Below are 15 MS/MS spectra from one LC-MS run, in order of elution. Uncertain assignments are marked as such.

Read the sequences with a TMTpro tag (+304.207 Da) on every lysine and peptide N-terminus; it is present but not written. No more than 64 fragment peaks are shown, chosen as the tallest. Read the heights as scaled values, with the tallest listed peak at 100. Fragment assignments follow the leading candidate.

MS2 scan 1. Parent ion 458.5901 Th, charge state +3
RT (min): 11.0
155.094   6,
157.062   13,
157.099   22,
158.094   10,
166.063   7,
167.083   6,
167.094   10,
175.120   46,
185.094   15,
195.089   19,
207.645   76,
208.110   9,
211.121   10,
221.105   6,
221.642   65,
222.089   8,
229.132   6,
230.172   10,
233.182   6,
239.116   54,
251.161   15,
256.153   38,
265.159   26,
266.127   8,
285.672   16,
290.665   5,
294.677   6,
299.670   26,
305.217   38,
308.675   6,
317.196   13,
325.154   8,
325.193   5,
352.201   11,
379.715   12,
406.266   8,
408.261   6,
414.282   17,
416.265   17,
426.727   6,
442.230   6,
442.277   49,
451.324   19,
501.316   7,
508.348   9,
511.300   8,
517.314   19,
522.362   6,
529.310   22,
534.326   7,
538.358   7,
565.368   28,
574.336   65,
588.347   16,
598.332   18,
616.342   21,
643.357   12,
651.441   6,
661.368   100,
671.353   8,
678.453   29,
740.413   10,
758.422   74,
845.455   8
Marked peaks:
157.099	SP-CO internal
158.094	y1-NH3
167.083	SP-H2O internal
175.120	y1
185.094	SP internal
221.642	b1 2+
229.132	y2-NH3
256.153	b2-H2O 2+
265.159	b2 2+
299.670	b3-H2O 2+
305.217	intact tag
308.675	b3 2+
317.196	y3
379.715	y8 2+
414.282	a1
416.265	y4
442.230	PSGTV internal
442.277	b1
501.316	a2
511.300	b2-H2O
517.314	y5
529.310	b2
574.336	y6
588.347	a3
598.332	b3-H2O
616.342	b3
643.357	y7-H2O
661.368	y7
740.413	y8-H2O
758.422	y8
845.455	y9
Top candidate: HSSPSGTVAAR, firm, 99%
Calculated mass: 1372.7384 Da
Explained intensity: 64%
Protein's organism: Mus musculus
Residues the ladder does not order: none

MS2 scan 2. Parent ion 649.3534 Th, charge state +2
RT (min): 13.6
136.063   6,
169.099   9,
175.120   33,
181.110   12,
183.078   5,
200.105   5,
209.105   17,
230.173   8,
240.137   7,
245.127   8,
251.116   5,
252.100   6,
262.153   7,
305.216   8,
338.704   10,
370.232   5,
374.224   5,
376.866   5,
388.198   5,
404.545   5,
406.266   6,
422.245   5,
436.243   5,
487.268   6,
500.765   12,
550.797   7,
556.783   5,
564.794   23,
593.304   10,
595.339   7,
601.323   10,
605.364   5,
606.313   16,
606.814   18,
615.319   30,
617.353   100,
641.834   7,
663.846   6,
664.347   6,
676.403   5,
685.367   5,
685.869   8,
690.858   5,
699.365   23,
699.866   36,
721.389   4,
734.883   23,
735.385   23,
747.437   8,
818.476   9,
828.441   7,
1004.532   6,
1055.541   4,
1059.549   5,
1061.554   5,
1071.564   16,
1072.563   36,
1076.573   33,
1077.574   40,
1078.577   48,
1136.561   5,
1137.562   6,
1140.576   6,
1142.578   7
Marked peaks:
175.120	y1
245.127	y2-NH3
262.153	y2
305.216	intact tag
406.266	b1
487.268	y5-CH4SO
605.364	b3
617.353	precursor-CH4SO 2+
676.403	b4
747.437	b5
818.476	b6
828.441	y9-CH4SO
Top candidate: TAQAAAAM[Oxidation]SR, good, 90%
Calculated mass: 1296.6781 Da
Explained intensity: 24%
Protein's organism: Mus musculus
Residues the ladder does not order: A2-Q3, A7-M8

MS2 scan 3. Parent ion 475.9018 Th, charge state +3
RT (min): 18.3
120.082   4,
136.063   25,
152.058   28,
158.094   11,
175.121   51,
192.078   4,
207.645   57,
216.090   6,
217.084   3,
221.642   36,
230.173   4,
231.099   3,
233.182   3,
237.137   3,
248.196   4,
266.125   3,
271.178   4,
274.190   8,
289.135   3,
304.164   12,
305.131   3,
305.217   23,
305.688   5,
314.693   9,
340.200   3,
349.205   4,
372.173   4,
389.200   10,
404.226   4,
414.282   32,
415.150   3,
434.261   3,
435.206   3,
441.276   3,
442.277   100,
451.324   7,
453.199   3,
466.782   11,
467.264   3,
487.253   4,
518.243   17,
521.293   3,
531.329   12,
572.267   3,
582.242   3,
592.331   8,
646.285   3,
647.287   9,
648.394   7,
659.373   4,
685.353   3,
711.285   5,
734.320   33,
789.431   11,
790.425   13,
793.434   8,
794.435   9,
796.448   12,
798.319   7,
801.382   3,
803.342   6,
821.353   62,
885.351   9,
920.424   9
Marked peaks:
158.094	y1-NH3
175.121	y1
221.642	b1 2+
271.178	b2 2+
289.135	y2-NH3
305.217	intact tag
305.688	b3-H2O 2+
314.693	b3 2+
349.205	b4-H2O 2+
389.200	y3-CH4SO
414.282	a1
442.277	b1
453.199	y3
487.253	b6 2+
518.243	y4-CH4SO
582.242	y4
647.287	y5-CH4SO
711.285	y5
734.320	y6-CH4SO
798.319	y6
821.353	y7-CH4SO
885.351	y7
920.424	y8-CH4SO
Top candidate: HVSSEEM[Oxidation]MR, tentative, 60%; else HVSSEEMM[Oxidation]R, speculative, 35%

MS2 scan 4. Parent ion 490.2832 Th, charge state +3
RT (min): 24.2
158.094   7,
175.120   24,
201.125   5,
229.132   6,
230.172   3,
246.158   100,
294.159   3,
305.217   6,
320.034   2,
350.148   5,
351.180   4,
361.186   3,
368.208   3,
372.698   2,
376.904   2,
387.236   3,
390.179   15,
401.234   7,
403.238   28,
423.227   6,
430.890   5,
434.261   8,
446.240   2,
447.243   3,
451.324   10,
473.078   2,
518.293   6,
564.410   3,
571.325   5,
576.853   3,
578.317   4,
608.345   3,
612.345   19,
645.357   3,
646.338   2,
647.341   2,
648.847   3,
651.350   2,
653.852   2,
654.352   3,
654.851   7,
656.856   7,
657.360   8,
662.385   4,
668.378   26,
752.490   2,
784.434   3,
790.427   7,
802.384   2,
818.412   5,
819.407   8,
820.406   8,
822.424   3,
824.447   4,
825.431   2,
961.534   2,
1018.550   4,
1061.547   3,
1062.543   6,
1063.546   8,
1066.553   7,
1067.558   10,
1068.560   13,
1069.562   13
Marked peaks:
158.094	y1-NH3
175.120	y1
229.132	y2-NH3
246.158	y2
305.217	intact tag
361.186	y3
368.208	GPGR internal
401.234	b5 2+
423.227	PPLD internal
434.261	b1
518.293	y10 2+
571.325	y5
612.345	b9 2+
645.357	b4
651.350	y6-NH3
668.378	y6
784.434	b5-NH3
961.534	y9-NH3
1018.550	y10-NH3
Top candidate: EGPGRPPLDAR, firm, 99%
Calculated mass: 1467.8119 Da
Explained intensity: 49%
Protein's organism: Mus musculus
Residues the ladder does not order: G2-G4, P7-L8

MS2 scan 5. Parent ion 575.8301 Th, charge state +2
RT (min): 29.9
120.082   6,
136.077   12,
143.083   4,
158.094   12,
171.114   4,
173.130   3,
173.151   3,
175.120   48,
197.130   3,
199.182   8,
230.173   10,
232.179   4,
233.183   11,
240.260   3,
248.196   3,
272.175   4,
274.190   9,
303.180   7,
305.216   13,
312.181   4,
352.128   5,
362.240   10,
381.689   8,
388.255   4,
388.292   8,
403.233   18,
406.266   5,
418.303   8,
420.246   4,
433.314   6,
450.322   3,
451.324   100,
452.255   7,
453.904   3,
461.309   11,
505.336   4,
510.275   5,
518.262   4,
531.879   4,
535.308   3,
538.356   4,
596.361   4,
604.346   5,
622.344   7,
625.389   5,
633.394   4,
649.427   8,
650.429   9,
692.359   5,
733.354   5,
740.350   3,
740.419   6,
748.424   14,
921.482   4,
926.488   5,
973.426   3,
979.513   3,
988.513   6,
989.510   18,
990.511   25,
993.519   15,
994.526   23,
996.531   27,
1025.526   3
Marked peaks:
158.094	y1-NH3
175.120	y1
305.216	intact tag
403.233	y3
418.303	b1
505.336	b2
518.262	y4
633.394	b3
733.354	y6
748.424	b4
Top candidate: ISQDVER, good, 95%
Calculated mass: 1149.6314 Da
Explained intensity: 21%
Protein's organism: Mus musculus
Residues the ladder does not order: V5-E6

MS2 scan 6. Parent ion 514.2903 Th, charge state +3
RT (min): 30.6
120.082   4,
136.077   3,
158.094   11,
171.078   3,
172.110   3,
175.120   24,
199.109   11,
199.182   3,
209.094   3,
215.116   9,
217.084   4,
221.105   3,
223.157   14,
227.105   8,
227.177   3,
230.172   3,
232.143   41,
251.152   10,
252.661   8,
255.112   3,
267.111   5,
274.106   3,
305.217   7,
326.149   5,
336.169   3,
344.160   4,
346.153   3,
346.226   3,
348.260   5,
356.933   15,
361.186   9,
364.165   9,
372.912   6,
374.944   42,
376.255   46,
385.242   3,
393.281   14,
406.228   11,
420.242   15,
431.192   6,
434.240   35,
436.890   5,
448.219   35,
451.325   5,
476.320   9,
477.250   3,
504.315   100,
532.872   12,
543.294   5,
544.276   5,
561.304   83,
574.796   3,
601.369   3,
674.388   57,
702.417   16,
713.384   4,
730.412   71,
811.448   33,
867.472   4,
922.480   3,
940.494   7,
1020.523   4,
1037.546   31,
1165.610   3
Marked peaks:
158.094	y1-NH3
175.120	y1
199.109	PE-CO internal
199.182	II-CO internal
209.094	PE-H2O internal
215.116	y2-NH3
217.084	SE internal
223.157	HI-CO internal
227.105	PE internal
227.177	II internal
232.143	y2
251.152	HI internal
267.111	EH internal
274.106	SEG internal
305.217	intact tag
344.160	y3-NH3
346.153	PEH-H2O internal
348.260	a1
361.186	y3
364.165	PEH internal
376.255	b1
406.228	y7 2+
431.192	y4-NH3
434.240	b5 2+
448.219	y4
476.320	a2
477.250	PEHI internal
504.315	b2
543.294	y5-H2O
544.276	y5-NH3
561.304	y5
574.796	y10-NH3 2+
601.369	b3
674.388	y6
702.417	a4
713.384	b4-NH3
730.412	b4
811.448	y7
867.472	b5
922.480	y8-H2O
940.494	y8
1020.523	y9-NH3
1037.546	y9
1165.610	y10
Top candidate: AQPEHIISEGR, firm, 99%
Calculated mass: 1539.8330 Da
Explained intensity: 83%
Protein's organism: Mus musculus
Residues the ladder does not order: none

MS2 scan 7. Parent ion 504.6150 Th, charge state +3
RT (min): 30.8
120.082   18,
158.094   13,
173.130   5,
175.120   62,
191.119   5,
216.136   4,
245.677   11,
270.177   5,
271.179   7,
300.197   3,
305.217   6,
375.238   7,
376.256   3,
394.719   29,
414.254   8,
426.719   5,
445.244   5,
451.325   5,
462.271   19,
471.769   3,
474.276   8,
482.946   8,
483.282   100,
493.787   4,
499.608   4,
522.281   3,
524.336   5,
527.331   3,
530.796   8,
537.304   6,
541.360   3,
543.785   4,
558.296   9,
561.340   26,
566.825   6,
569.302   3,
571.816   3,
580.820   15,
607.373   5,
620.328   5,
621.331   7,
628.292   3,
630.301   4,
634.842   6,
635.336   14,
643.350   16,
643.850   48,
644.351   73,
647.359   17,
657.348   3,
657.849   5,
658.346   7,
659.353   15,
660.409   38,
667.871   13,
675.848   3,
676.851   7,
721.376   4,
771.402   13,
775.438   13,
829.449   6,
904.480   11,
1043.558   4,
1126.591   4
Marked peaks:
158.094	y1-NH3
175.120	y1
271.179	y2-NH3
305.217	intact tag
375.238	y3
426.719	b4 2+
445.244	y4-NH3
462.271	y4
483.282	precursor-CH4SO 3+
522.281	y9-NH3 2+
530.796	y9 2+
561.340	y5
569.302	b7 2+
660.409	y6
775.438	y7
904.480	y8
1043.558	y9-NH3
Top candidate: M[Oxidation]REDVVSSIR, firm, 99%
Calculated mass: 1510.8098 Da
Explained intensity: 42%
Protein's organism: Mus musculus
Residues the ladder does not order: S8-I9

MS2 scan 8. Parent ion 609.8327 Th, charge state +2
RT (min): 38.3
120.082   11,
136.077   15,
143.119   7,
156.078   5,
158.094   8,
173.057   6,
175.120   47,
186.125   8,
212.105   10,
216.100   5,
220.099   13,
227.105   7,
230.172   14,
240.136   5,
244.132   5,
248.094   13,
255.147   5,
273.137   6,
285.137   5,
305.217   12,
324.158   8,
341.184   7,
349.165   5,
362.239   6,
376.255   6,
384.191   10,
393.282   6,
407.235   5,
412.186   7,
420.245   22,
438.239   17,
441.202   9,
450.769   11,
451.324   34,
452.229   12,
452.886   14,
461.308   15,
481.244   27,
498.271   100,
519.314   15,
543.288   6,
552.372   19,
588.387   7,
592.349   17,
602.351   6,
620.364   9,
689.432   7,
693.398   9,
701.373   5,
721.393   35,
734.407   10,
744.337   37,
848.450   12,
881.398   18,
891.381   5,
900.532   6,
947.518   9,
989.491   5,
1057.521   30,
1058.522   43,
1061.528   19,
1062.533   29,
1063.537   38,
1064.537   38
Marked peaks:
158.094	y1-NH3
175.120	y1
305.217	intact tag
324.158	EPP internal
362.239	b1
384.191	y3-NH3
461.308	b2
481.244	y4-NH3
498.271	y4
592.349	b3
693.398	a4
721.393	b4
Top candidate: GVMEPPER, good, 95%
Calculated mass: 1217.6399 Da
Explained intensity: 31%
Protein's organism: Mus musculus
Residues the ladder does not order: P5-E7
Likely co-fragmented peptide: DVTNNVHYENYR (3+), giving y3 452.229, b2 519.314, b3 620.364, b4 734.407, y5 744.337, b5 848.450, y6 881.398, b6 947.518

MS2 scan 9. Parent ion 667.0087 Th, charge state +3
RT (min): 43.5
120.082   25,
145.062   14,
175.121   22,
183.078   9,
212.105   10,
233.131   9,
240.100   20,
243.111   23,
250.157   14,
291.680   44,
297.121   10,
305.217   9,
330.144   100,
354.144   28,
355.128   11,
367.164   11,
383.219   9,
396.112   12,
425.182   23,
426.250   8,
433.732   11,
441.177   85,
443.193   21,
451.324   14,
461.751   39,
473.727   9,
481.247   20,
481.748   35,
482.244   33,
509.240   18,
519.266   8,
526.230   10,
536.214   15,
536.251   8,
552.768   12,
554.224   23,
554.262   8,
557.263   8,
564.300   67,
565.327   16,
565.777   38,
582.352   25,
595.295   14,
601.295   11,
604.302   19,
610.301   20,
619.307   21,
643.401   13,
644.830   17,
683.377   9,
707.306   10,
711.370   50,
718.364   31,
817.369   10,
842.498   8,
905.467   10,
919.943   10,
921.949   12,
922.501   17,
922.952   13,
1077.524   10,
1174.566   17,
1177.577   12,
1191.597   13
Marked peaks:
120.082	imm(F)
175.121	y1
212.105	GGP internal
291.680	y5 2+
305.217	intact tag
367.164	PPGD internal
461.751	y9 2+
519.266	y10 2+
564.300	b3
565.327	y5-NH3
582.352	y5
644.830	y13 2+
683.377	a4
711.370	b4
718.364	y14 2+
922.501	y9
1077.524	b8
1174.566	y12-NH3
1191.597	y12
Top candidate: SGDFPPGDGGPEPPRGR, firm, 99%
Calculated mass: 1997.9880 Da
Explained intensity: 34%
Protein's organism: Mus musculus
Residues the ladder does not order: S1-D3, P6-G7, G9-E12, P13-G16

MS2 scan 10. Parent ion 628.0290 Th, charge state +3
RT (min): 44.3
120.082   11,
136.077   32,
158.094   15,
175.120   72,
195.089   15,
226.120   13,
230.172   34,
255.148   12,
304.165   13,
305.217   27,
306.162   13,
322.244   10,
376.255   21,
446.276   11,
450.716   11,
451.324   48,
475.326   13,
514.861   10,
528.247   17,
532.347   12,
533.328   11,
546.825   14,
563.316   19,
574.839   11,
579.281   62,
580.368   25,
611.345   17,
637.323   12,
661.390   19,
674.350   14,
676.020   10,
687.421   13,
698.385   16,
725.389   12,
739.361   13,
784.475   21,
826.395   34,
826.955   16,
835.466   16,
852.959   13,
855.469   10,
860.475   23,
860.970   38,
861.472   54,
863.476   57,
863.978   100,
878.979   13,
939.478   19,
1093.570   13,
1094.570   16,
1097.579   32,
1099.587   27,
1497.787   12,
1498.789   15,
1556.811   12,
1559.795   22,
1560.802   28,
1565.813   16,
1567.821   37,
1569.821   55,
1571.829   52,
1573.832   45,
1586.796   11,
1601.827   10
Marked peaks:
305.217	intact tag
376.255	b1
451.324	y1
475.326	b2
532.347	b3
546.825	y6 2+
580.368	y2
611.345	y7 2+
661.390	b4
Top candidate: AVGEERENLEK, good, 90%
Calculated mass: 1881.0453 Da
Explained intensity: 13%
Protein's organism: Mus musculus
Residues the ladder does not order: R6-L9

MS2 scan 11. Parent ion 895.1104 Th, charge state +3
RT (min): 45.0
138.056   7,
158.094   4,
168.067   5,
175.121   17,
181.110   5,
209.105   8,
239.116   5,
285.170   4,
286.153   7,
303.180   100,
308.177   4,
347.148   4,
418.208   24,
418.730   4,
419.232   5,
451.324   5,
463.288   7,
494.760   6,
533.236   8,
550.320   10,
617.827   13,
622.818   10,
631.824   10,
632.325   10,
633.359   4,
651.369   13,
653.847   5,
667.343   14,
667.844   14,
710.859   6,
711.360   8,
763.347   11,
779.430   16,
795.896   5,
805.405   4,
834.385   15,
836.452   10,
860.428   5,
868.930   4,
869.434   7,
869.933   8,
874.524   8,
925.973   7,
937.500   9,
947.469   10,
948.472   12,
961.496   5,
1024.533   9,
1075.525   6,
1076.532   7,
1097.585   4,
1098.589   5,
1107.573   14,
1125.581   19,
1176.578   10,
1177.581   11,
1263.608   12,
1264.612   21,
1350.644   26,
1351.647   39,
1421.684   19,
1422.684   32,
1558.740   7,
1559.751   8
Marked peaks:
158.094	y1-NH3
175.121	y1
181.110	HA-CO internal
209.105	HA internal
239.116	TH internal
285.170	y2-H2O
286.153	y2-NH3
303.180	y2
418.208	y3
463.288	b2
533.236	y4
550.320	b3
622.818	b10-H2O 2+
631.824	b10 2+
632.325	b10 2+ isotope
633.359	b4-H2O
651.369	b4
667.343	b11 2+
667.844	b11 2+ isotope
710.859	b12 2+
711.360	b12 2+ isotope
763.347	y6
779.430	b5
795.896	b14-H2O 2+
834.385	y7
836.452	b6
868.930	b15 2+
869.434	b15 2+ isotope
869.933	b15 2+ 2nd isotope
937.500	b7
947.469	y8
948.472	y8 isotope
1024.533	b8
1075.525	y9
1076.532	y9 isotope
1097.585	a9
1098.589	a9 isotope
1107.573	b9-H2O
1125.581	b9
1176.578	y10
1177.581	y10 isotope
1263.608	y11
1350.644	y12
1351.647	y12 isotope
1421.684	y13
1422.684	y13 isotope
1558.740	y14
1559.751	y14 isotope
Top candidate: GTSTQGTSTHASSTQLAMVDDQR, firm, 99%
Calculated mass: 2682.2840 Da
Explained intensity: 85%
Protein's organism: Mus musculus
Residues the ladder does not order: G1-T2, M18-V19

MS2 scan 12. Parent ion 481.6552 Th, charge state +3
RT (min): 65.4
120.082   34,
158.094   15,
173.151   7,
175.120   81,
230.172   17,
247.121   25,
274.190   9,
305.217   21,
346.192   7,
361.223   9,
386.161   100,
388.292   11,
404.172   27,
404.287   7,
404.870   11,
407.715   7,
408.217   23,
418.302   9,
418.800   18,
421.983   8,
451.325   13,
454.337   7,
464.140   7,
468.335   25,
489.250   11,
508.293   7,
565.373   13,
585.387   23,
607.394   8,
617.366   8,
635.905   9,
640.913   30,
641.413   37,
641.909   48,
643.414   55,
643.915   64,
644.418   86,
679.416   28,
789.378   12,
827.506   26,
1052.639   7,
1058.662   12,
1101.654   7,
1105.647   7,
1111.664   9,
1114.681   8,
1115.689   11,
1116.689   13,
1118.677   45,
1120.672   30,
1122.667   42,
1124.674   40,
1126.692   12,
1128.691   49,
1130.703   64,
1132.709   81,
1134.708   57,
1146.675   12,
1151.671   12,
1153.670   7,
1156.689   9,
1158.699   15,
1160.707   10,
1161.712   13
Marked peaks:
120.082	imm(F)
158.094	y1-NH3
175.120	y1
274.190	y2
305.217	intact tag
361.223	y3
404.287	b1
418.800	b2 2+
468.335	b3 2+
508.293	y4
585.387	b5 2+
Top candidate: VKVFSVR, good, 90%
Calculated mass: 1441.9266 Da
Explained intensity: 16%
Protein's organism: Mus musculus
Residues the ladder does not order: none

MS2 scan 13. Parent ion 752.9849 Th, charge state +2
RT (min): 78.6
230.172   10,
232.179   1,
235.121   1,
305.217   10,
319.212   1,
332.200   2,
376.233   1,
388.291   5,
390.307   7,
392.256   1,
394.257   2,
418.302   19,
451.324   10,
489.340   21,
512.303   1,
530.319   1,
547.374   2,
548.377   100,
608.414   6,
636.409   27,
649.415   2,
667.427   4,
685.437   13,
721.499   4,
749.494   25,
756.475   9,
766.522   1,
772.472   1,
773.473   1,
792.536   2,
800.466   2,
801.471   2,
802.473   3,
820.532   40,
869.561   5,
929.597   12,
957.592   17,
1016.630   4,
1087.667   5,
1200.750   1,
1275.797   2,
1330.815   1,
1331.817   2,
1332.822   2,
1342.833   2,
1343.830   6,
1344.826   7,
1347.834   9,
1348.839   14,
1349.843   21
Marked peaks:
235.121	HP internal
305.217	intact tag
332.200	AFI internal
390.307	a1
418.302	b1
451.324	y1
489.340	b2
548.377	y2
608.414	a3
636.409	b3
667.427	y3-H2O
685.437	y3
721.499	a4
749.494	b4
756.475	y4
792.536	a5
820.532	b5
869.561	y5
929.597	a6
957.592	b6
1016.630	y6
1087.667	y7
Top candidate: LAFIAHPK, firm, 99%
Calculated mass: 1503.9423 Da
Explained intensity: 76%
Residues the ladder does not order: none

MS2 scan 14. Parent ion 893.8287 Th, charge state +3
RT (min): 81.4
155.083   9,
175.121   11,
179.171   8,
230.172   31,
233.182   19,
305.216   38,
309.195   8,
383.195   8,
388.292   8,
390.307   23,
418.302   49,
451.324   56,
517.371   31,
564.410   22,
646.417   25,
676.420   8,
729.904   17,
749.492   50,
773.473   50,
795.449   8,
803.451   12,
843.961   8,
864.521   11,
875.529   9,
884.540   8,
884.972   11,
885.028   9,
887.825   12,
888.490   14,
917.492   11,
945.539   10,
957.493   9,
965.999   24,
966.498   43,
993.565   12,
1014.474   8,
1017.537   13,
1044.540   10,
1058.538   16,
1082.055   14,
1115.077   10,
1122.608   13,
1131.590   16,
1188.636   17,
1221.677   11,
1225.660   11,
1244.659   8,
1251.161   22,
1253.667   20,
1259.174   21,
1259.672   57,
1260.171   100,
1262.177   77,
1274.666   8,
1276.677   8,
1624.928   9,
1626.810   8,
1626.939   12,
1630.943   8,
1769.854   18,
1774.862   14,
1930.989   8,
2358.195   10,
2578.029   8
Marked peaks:
305.216	intact tag
390.307	a1
418.302	b1
451.324	y1
517.371	b2
564.410	y2
646.417	b3
729.904	b10 2+
749.492	y4
803.451	y11 2+
843.961	b12 2+
864.521	y5
887.825	precursor-H2O 3+
945.539	b6
957.493	b14-NH3 2+
965.999	b14 2+
966.498	b14 2+ isotope
993.565	y6
1017.537	y15 2+
1058.538	b16 2+
1082.055	y16 2+
1115.077	b17 2+
1122.608	y7
1131.590	y17 2+
1221.677	y8
1930.989	b14
Top candidate: IVENGQERVEVEEDGQLK, firm, 99%
Calculated mass: 2678.4372 Da
Explained intensity: 45%
Protein's organism: Mus musculus
Residues the ladder does not order: N4-Q6, R8-E10, G15-Q16

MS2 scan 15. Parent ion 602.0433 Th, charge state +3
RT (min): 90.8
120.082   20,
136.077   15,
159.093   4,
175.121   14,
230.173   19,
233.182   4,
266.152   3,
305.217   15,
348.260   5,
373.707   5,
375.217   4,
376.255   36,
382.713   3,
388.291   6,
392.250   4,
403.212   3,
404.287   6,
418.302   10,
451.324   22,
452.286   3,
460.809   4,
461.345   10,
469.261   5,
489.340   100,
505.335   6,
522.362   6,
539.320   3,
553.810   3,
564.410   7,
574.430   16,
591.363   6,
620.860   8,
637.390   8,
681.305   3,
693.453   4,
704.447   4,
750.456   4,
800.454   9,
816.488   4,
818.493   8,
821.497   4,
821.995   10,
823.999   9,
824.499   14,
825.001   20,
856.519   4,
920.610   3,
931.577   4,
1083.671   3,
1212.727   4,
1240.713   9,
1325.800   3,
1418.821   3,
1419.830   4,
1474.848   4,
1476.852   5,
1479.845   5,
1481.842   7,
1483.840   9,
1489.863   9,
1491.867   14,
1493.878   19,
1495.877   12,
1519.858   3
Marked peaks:
120.082	imm(F)
136.077	imm(Y)
305.217	intact tag
451.324	y1
452.286	b1
564.410	y2
591.363	b2-NH3
620.860	b7 2+
693.453	y3
704.447	b3-NH3
818.493	b4-NH3
856.519	y4
931.577	b5-NH3
1240.713	b7
Top candidate: FRLNLYELK, firm, 99%
Calculated mass: 1803.0904 Da
Explained intensity: 22%
Protein's organism: Mus musculus
Residues the ladder does not order: R2-L5

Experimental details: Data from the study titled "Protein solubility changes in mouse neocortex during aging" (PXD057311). The specimen is from Mus musculus. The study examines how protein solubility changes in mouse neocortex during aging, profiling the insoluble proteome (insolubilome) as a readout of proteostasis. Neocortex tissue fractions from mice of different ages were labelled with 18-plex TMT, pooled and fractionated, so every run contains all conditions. Experimental condition: run type: fraction series; material: neocortex; fraction: basic pH fraction 42. Enzymatic digestion was performed using trypsin. Note that the data were acquired on Orbitrap Exploris 480 with HCD fragmentation.